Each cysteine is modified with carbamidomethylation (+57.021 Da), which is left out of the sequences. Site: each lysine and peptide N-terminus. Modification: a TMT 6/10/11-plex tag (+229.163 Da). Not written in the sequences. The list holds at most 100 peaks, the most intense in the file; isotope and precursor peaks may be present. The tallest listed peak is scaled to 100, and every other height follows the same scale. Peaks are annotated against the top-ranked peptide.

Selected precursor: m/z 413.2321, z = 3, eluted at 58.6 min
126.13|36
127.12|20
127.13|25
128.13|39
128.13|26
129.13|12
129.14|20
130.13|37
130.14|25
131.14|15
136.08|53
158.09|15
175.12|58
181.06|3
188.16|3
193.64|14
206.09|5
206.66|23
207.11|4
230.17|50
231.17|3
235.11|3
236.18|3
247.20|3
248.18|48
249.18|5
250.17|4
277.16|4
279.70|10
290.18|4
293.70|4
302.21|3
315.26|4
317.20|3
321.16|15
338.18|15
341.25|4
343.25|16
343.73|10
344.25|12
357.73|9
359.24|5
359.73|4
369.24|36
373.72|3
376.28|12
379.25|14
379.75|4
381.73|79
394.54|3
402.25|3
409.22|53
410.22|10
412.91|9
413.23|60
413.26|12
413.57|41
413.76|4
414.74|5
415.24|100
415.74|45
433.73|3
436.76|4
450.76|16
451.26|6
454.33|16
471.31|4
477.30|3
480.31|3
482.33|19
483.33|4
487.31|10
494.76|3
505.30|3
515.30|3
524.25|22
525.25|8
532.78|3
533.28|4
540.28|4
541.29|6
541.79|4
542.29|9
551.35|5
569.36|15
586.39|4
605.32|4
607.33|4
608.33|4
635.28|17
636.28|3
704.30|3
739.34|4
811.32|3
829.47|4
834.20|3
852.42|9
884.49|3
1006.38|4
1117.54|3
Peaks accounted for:
175.12 y1 +R
338.18 y2 +Y
409.22 y3 +A
524.25 y4 +D
739.34 y6 +SQ
852.42 y7 +L
193.64 b1++ +R
586.39 b3 +LS
293.70 b3++
357.73 b4++ +Q
829.47 b5 +D
415.24 b5++
450.76 b6++ +A
158.09 y1-NH3
321.16 y2-NH3
635.28 y5-NH3
482.33 b2-NH3
569.36 b3-NH3
413.23 precursor+++
207.11 internal AY-CO
235.11 internal AY
136.08 Imm-Y
230.17 cleaved tag
126.13 tag reporter
127.12 tag reporter
127.13 tag reporter
128.13 tag reporter
128.13 tag reporter
129.13 tag reporter
129.14 tag reporter
130.13 tag reporter
130.14 tag reporter
131.14 tag reporter
231.17 cleaved tag isotope
410.22 y3 isotope
413.57 precursor+++ isotope
415.74 b5++ isotope
451.26 b6++ isotope
483.33 b2-NH3 isotope
525.25 y4 isotope
636.28 y5-NH3 isotope
Candidate: RLSQDAYR
Posterior probability: 0.99
Modified residues: only the fixed ones; Elemental formula: C50[13C]4H89N16[15N]O16; Mass error: -2.7 ppm; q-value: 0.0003; Residues whose order the peaks leave open: none

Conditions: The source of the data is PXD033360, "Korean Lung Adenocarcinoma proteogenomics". Origin (species): Homo sapiens. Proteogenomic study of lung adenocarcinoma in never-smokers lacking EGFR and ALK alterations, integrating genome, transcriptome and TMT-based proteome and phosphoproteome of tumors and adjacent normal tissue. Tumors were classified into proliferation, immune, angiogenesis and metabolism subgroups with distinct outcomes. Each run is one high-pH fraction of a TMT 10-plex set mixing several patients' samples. The sample: material: lung tissue; clinical group: never-smoker lung adenocarcinoma without EGFR or ALK alteration; extract: tryptic peptides, high-pH reversed-phase fraction, global proteome; fraction: 12. Cleaved with trypsin. Data were collected with HCD fragmentation on Q Exactive.